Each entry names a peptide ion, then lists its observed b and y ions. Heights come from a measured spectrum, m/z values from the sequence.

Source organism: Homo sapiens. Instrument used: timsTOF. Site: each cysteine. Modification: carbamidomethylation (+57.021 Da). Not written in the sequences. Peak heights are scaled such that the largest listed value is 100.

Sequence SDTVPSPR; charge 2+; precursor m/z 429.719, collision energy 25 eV
456.26  100 = y4
304.11  15 = b3
359.20  12 = y3
555.32  11 = y5
656.37  6 = y6

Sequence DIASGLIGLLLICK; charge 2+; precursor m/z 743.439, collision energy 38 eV
670.38  100 = b7
420.23  97 = y3
1186.72  84 = y11
840.48  76 = b9
307.14  73 = y2
387.19  73 = b4
727.40  73 = b8
533.31  71 = y4
444.21  69 = b5
929.59  68 = y8
816.50  59 = y7
759.48  56 = y6
646.40  51 = y5
1257.76  37 = y12
1099.69  24 = y10
557.29  9 = b6

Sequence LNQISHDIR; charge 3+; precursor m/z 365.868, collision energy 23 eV
288.20  100 = y2
540.29  70 = y4
627.32  61 = y5
740.40  61 = y6
370.71  58 = y6(2+)
403.23  41 = y3
868.46  10 = y7

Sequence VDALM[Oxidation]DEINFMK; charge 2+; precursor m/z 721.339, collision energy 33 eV
425.22  100 = y3
399.22  91 = b4
1043.45  90 = y8
661.29  89 = b6
278.15  81 = y2
286.14  81 = b3
539.26  77 = y4
546.26  76 = b5
1164.52  76 = b10
903.41  67 = b8
652.35  66 = y5
896.42  64 = y7
790.33  55 = b7
781.39  50 = y6
1017.46  41 = b9
1156.54  41 = y9
1227.57  24 = y10

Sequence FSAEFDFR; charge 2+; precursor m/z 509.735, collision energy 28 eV
871.39  100 = y7
784.36  96 = y6
584.28  76 = y4
713.33  54 = y5
322.19  38 = y2
435.19  36 = b4

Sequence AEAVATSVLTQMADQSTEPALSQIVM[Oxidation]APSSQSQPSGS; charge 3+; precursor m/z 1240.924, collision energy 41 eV
1273.65  100 = b13
1388.67  81 = b14
562.25  76 = y6
777.34  76 = y8
961.42  76 = y10
347.16  74 = y4
442.23  69 = b5
943.51  65 = b10
543.28  61 = b6
1179.49  53 = y12
729.38  53 = b8
1032.46  46 = y11
690.31  42 = y7
1071.57  39 = b11
1278.56  39 = y13
1606.74  37 = y16
1516.73  34 = b15

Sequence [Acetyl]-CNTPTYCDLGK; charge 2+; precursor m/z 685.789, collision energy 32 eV
953.44  100 = y8
592.28  43 = y5
418.14  27 = b3
1168.53  22 = y10
616.24  19 = b5
1054.49  16 = y9
779.30  16 = b6
432.25  15 = y4
755.34  15 = y6
856.39  14 = y7
317.09  12 = b2